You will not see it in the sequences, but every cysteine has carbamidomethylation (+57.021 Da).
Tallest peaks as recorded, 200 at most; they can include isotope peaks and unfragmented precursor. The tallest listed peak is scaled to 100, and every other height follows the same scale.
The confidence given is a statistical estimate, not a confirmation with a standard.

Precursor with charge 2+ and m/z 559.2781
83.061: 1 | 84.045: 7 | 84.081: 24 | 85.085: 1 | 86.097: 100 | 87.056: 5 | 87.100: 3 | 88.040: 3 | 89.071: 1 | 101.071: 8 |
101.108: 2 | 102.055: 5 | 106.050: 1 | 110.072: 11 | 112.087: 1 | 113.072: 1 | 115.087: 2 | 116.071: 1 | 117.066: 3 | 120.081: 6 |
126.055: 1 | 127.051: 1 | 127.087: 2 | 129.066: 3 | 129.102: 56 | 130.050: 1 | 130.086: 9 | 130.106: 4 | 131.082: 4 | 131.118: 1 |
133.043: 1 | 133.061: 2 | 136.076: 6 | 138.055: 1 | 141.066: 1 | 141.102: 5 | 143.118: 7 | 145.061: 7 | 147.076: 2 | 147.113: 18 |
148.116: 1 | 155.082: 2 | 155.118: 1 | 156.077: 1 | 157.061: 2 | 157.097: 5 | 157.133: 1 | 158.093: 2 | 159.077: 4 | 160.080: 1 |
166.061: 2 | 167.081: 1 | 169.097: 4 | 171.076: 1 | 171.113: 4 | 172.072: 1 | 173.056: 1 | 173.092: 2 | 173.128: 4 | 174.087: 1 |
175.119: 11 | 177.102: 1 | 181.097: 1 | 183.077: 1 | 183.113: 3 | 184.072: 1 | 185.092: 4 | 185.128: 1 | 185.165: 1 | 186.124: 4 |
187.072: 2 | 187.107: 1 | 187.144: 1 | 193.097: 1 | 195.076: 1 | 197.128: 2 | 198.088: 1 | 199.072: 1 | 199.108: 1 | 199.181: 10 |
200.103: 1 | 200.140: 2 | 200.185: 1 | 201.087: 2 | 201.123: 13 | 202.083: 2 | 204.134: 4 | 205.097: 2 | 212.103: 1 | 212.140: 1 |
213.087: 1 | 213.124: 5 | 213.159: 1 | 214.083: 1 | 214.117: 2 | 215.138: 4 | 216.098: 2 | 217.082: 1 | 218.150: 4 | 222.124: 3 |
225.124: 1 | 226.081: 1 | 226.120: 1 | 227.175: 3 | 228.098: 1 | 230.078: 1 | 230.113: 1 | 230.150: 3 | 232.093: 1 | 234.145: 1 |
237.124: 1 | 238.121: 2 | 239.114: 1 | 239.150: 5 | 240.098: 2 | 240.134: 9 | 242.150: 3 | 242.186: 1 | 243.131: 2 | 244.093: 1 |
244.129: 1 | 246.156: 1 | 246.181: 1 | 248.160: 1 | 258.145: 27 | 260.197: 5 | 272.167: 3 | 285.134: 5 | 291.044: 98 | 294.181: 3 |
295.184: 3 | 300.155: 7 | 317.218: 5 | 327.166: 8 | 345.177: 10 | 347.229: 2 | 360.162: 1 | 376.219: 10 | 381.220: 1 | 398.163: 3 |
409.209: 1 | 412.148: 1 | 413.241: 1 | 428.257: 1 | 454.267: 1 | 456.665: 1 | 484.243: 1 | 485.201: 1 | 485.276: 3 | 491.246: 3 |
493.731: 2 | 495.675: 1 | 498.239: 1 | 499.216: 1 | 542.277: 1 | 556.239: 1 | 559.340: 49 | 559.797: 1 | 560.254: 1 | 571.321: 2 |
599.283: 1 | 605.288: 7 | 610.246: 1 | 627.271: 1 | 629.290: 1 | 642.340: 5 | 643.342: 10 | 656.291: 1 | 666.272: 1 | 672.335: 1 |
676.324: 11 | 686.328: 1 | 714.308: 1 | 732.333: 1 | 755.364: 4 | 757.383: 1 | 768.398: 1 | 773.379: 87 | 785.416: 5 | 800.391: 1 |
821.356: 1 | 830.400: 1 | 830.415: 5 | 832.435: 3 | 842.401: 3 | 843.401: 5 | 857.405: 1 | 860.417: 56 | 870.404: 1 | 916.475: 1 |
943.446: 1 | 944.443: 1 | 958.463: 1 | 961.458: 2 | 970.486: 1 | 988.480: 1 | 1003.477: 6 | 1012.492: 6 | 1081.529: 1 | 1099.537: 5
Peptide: SGLSPANDTGAK, probability 99%
Elemental formula: C45H76N14O19 | Calculated mass: 1116.5411 Da | Mass error: +0.5 ppm | Explained intensity: 56% | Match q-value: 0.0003 | Protein's organism: Mus musculus | Stretches of unproven order: S1-G2, T9-G10
Identified fragments: 147.113: y1, 218.150: y2, 376.219: y4, 491.246: y5, 605.288: y6, 676.324: y7, 773.379: y8, 860.417: y9, 145.061: b2, 258.145: b3, 345.177: b4, 129.102: y1-H2O, 130.086: y1-NH3, 200.140: y2-H2O, 201.123: y2-NH3, 755.364: y8-H2O, 842.401: y9-H2O, 127.051: b2-H2O, 240.134: b3-H2O, 327.166: b4-H2O, 117.066: a2, 230.150: a3, 101.071: int(GA-CO), 129.066: int(GA), 131.082: int(TG-CO), 141.066: int(TG-H2O), 141.102: int(PA-CO), 143.118: int(GL-CO), 157.097: int(SP-CO), 159.077: int(TG), 167.081: int(SP-H2O), 169.097: int(PA), 171.113: int(GL), 185.092: int(SP), 199.072: int(DT-H2O), 202.083: int(ND-CO), 212.103: int(TGA-H2O), 217.082: int(DT), 230.078: int(ND), 230.113: int(TGA), 499.216: int(PANDT), 556.239: int(PANDTG), 84.081: immonium K-NH3, 86.097: immonium L/I, 87.056: immonium N, 88.040: immonium D, 101.108: immonium K, 85.085: immonium K-NH3 13C, 87.100: immonium L/I 13C, 130.106: y1-H2O 13C, 148.116: y1 13C, 160.080: int(TG) 13C

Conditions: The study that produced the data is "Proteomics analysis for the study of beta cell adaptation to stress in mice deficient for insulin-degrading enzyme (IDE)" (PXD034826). Origin (species): Mus musculus. Recorded for this sample: strain: NOD; material: pancreatic islets. Enzyme used for proteolysis: trypsin. The instrument in this experiment was timsTOF. The peak lists were processed by MaxQuant, which moves fragments of known charge to their 1+ m/z.